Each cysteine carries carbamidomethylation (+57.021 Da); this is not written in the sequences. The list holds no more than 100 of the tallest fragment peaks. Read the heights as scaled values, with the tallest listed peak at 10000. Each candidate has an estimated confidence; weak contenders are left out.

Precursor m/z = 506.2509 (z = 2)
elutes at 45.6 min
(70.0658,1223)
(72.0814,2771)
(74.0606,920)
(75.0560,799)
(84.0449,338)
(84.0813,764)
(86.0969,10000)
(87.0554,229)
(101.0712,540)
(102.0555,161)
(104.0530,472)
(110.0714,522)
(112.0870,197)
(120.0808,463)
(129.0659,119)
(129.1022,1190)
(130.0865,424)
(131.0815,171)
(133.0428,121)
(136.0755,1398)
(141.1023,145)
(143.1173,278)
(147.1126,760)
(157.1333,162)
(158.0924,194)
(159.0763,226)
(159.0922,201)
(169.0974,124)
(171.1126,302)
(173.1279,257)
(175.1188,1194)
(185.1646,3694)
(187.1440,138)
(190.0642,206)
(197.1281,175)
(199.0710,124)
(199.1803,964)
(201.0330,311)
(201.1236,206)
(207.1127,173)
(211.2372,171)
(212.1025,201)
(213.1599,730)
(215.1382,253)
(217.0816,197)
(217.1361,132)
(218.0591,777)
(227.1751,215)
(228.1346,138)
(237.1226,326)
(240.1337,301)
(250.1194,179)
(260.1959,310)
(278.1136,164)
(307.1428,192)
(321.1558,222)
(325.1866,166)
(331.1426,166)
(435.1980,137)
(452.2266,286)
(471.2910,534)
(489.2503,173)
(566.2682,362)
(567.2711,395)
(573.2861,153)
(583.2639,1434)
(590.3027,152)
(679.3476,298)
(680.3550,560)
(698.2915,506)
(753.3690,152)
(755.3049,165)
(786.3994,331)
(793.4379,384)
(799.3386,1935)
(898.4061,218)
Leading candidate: LVTDMNYR
Probability: 99%
Runners-up: none
Mods: none; Formula: C43H70N12O14S; Intensity explained: 61%; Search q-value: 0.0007; Residues the ladder does not order: N6-Y7
Peaks accounted for: 72.0814 = imm. V, 74.0606 = imm. T, 86.0969 = imm. L/I, 87.0554 = imm. N, 104.0530 = imm. M, 112.0870 = imm. R-NH3, 136.0755 = imm. Y, 158.0924 = y(1)-NH3, 173.1279 = int(VT-CO), 175.1188 = y(1), 185.1646 = a(2), 199.0710 = int(TD-H2O), 201.1236 = int(VT), 213.1599 = b(2), 217.0816 = int(TD), 250.1194 = int(NY-CO), 278.1136 = int(NY), 321.1558 = y(2)-NH3, 435.1980 = y(3)-NH3, 452.2266 = y(3), 583.2639 = y(4), 698.2915 = y(5), 799.3386 = y(6), 898.4061 = y(7)

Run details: Recorded for this sample: organism: human gut metagenome; material: feces. Enzymatic digestion was performed using trypsin. For these measurements the instrument was Q Exactive HF.